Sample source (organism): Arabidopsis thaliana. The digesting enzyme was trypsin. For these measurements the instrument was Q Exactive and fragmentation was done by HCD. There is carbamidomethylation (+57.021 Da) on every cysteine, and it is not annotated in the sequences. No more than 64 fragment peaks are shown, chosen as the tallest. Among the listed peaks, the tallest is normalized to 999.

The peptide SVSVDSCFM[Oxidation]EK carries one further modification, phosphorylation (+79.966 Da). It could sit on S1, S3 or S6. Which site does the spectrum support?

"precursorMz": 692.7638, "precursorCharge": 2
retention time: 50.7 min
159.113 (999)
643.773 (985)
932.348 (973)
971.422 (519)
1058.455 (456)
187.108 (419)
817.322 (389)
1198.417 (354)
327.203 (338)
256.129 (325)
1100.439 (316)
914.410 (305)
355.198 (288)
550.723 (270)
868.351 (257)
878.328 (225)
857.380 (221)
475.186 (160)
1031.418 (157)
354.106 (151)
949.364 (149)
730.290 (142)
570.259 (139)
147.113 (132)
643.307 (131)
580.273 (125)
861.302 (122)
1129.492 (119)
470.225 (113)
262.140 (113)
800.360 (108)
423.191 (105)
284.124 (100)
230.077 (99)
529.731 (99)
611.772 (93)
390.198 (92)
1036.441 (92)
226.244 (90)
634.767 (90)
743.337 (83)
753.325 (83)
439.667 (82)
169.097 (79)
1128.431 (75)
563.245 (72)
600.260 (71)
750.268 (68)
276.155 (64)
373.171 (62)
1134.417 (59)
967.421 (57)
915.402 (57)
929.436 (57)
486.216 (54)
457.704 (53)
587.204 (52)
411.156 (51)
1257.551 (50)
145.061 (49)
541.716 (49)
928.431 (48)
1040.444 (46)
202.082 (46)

The modified site is S3, giving SVS[Phospho]VDSCFM[Oxidation]EK. Agreement with b2+ at 187.108 and y9+ at 1198.417 is found for S3 but not for S1. y6+ at 817.322, y7+ at 932.348 and y8+ at 1031.418: consistent with S3, not with S6.

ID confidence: confident
Peak identities: y1+ at 147.113, y2+ at 276.155, y3+ at 423.191, y4+ at 570.259, y5+ at 730.290, y6+ at 817.322, y7+ at 932.348, y8+ at 1031.418, y9+ at 1198.417, b2+ at 187.108, b3+ at 354.106, y6-CH4SO+ at 753.325, y7-CH4SO+ at 868.351, y8-CH4SO+ at 967.421, y9-H3PO4+ at 1100.439, y9-CH4SO+ at 1134.417, y9-H3PO4++ at 550.723, y10-H3PO4++ at 600.260, b2-H2O+ at 169.097, b3-H3PO4+ at 256.129, b4-H3PO4+ at 355.198, b5-H3PO4+ at 470.225, a2+ at 159.113, precursor-H3PO4++ at 643.773